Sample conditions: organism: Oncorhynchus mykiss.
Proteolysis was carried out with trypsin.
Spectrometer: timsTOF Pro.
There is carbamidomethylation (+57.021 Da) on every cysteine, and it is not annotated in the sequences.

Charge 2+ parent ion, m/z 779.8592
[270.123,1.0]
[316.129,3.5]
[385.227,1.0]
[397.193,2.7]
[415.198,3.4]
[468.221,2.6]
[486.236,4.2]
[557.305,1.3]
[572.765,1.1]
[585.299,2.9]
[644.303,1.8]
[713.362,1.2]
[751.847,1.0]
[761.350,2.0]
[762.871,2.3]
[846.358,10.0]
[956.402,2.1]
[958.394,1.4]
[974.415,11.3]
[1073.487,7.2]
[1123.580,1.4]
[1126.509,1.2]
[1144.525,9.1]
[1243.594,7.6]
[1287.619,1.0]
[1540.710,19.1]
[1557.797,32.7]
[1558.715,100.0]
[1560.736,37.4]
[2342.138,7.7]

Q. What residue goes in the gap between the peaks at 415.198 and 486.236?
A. The separation is 71.038, consistent with alanine (A) at residue mass 71.037.

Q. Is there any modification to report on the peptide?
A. No, there is none to report.

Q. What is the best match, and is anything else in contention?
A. EWVAVQSDSGDHTK
Confidence: almost certain

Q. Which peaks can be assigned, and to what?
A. 385.227: y3, 644.303: y6, 846.358: y8, 974.415: y9, 1073.487: y10, 1144.525: y11, 572.765: y11²⁺, 1243.594: y12, 316.129: b2, 415.198: b3, 486.236: b4, 585.299: b5, 713.362: b6, 956.402: y9-H2O, 1126.509: y11-H2O, 397.193: b3-H2O, 468.221: b4-H2O, 557.305: a5, 1558.715: prec

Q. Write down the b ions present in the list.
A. b2, b3, b4, b5 and b6.

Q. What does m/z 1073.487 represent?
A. That peak, m/z 1073.487, is y10: the last 10 residues (VQSDSGDHTK), charge 1+.

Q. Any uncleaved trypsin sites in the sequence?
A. There are none.

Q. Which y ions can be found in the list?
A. y3, y6, y8, y9, y10, y11 and y12.